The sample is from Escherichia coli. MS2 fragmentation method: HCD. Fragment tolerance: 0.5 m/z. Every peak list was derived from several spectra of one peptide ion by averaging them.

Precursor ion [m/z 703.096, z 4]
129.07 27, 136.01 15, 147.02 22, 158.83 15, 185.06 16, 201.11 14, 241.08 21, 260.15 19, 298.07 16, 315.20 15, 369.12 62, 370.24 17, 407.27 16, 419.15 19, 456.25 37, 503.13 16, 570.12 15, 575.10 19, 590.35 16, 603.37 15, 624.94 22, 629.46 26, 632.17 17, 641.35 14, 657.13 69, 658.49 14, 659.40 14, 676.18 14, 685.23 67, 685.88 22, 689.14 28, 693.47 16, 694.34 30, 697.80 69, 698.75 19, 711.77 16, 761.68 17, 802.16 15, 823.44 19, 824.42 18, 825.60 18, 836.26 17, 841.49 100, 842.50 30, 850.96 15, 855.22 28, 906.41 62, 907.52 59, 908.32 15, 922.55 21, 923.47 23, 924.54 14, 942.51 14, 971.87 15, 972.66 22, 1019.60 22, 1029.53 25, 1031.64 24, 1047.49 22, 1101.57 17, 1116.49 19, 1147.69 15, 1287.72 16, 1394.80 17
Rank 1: MMRPIPDPYWKPGDSMDAQHPVLK
ID confidence: 0.99
Share of listed intensity explained: 38%
Backbone bonds with an ion: 11 of 23
Source protein: DNA translocase FtsK (ftsK, P46889)
Ion assignments:
129.07 27 [y1-H2O], 136.01 15 [imm. Y], 147.02 22 [y1], 158.83 15 [?], 185.06 16 [?], 201.11 14 [?], 241.08 21 [?], 260.15 19 [y2], 298.07 16 [?], 315.20 15 [b5++], 369.12 62 [?], 370.24 17 [?], 407.27 16 [?], 419.15 19 [b3], 456.25 37 [y4], 503.13 16 [?], 570.12 15 [?], 575.10 19 [?], 590.35 16 [?], 603.37 15 [?], 624.94 22 [y16+++], 629.46 26 [b5], 632.17 17 [?], 641.35 14 [?], 657.13 69 [y17+++], 658.49 14 [?], 659.40 14 [?], 676.18 14 [?], 685.23 67 [?], 685.88 22 [?], 689.14 28 [?], 693.47 16 [?], 694.34 30 [?], 697.80 69 [y13++], 698.75 19 [?], 711.77 16 [?], 761.68 17 [?], 802.16 15 [?], 823.44 19 [b7-H2O], 824.42 18 [?], 825.60 18 [?], 836.26 17 [?], 841.49 100 [b7], 842.50 30 [b7 13C], 850.96 15 [b22+++], 855.22 28 [y15++], 906.41 62 [?], 907.52 59 [?], 908.32 15 [?], 922.55 21 [?], 923.47 23 [?], 924.54 14 [?], 942.51 14 [?], 971.87 15 [?], 972.66 22 [?], 1019.60 22 [?], 1029.53 25 [?], 1031.64 24 [?], 1047.49 22 [?], 1101.57 17 [b9], 1116.49 19 [?], 1147.69 15 [y20++], 1287.72 16 [b10], 1394.80 17 [y13]